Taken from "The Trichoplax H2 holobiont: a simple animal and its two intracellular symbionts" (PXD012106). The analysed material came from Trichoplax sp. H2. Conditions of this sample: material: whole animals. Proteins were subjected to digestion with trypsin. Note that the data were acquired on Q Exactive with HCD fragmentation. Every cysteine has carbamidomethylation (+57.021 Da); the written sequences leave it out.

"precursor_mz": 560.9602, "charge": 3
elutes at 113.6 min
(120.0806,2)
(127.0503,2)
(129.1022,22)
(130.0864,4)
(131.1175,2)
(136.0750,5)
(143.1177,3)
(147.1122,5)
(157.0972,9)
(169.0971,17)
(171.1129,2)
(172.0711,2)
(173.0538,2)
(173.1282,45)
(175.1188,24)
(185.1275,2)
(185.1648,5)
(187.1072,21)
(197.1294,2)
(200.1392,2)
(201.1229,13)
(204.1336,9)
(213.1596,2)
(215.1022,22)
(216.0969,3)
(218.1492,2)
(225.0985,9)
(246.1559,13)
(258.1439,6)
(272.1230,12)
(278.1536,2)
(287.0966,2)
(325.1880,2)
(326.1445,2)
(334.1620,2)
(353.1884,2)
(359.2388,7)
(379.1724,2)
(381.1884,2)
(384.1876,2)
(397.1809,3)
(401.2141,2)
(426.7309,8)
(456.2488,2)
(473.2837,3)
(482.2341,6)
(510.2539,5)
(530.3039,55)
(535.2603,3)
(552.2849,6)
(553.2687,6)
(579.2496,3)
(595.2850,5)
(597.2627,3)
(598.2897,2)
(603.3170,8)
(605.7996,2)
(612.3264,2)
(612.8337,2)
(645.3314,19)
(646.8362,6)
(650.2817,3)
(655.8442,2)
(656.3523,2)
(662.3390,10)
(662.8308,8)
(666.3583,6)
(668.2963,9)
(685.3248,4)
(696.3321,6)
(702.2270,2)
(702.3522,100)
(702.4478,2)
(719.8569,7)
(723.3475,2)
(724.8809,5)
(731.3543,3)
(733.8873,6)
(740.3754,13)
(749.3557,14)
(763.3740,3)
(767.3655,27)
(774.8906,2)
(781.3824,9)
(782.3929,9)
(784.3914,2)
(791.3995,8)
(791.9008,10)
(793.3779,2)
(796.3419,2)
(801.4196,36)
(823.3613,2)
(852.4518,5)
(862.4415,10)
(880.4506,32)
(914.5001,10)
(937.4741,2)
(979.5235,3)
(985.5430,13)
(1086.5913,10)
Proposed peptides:
1. VDGVSHTAIVGDGNIAR 99%
Formula: C70H117N23O25
Monoisotopic mass: 1679.8591 Da
Mass error: -0.2 ppm
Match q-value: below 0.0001
Source protein: AIMP2 thioredoxin-like domain-containing protein (TRIADDRAFT_62144, B3SCY8)
Peaks accounted for:
m/z 129.1022: int. GV-CO
m/z 157.0972: int. GV
m/z 172.0711: int. GN
m/z 173.0538: int. DG
m/z 175.1188: y1+
m/z 185.1275: int. AI
m/z 185.1648: int. IV-CO
m/z 187.1072: a2+
m/z 213.1596: int. IV
m/z 215.1022: b2+
m/z 225.0985: int. SH
m/z 246.1559: y2+
m/z 272.1230: b3+
m/z 287.0966: int. DGN
m/z 326.1445: int. SHT
m/z 359.2388: y3+
m/z 381.1884: int. GVSH
m/z 384.1876: b8++
m/z 397.1809: int. SHTA
m/z 401.2141: y8++
m/z 473.2837: y4+
m/z 530.3039: y5+
m/z 595.2850: b6+
m/z 603.3170: y12-H2O++
m/z 612.3264: y12++
m/z 612.8337: y12++ M+1
m/z 645.3314: y6+
m/z 646.8362: y13-H2O++
m/z 655.8442: y13++
m/z 685.3248: y7-NH3+
m/z 696.3321: b7+
m/z 702.3522: y7+
m/z 724.8809: y15-H2O++
m/z 733.8873: y15++
m/z 749.3557: b8-H2O+
m/z 767.3655: b8+
m/z 782.3929: y16-H2O++
m/z 784.3914: y8-NH3+
m/z 791.3995: y16++
m/z 791.9008: y16++ M+1
m/z 801.4196: y8+
m/z 852.4518: a9+
m/z 862.4415: b9-H2O+
m/z 880.4506: b9+
m/z 914.5001: y9+
m/z 979.5235: b10+
m/z 985.5430: y10+
m/z 1086.5913: y11+